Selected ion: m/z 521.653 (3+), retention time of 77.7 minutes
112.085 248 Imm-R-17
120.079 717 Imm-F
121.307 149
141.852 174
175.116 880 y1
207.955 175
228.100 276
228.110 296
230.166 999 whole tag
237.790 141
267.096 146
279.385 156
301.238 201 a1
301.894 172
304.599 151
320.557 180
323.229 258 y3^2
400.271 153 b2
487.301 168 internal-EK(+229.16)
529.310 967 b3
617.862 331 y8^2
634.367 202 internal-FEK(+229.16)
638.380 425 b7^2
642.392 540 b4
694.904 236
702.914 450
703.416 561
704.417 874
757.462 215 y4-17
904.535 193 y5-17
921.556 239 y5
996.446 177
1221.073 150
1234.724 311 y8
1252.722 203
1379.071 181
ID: (+229.16)-VAELFEK(+229.16)LR
Chance of being right: 0.99
Other candidates: none
Formula: C67[13C]8H125N15[15N]2O18
Intensity explained: 59%
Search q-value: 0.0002
Precursor neutral mass: 1561.937 Da
Residues the ladder does not order: F5-E6

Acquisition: The sample was sourced from Mus musculus. The sample: run type: fraction series; material: striatum; mixed conditions: vehicle + L-dopa and sitagliptin + L-dopa; fraction: fraction 03. Digested with trypsin. Recorded with HCD fragmentation (instrument: Orbitrap Exploris 240).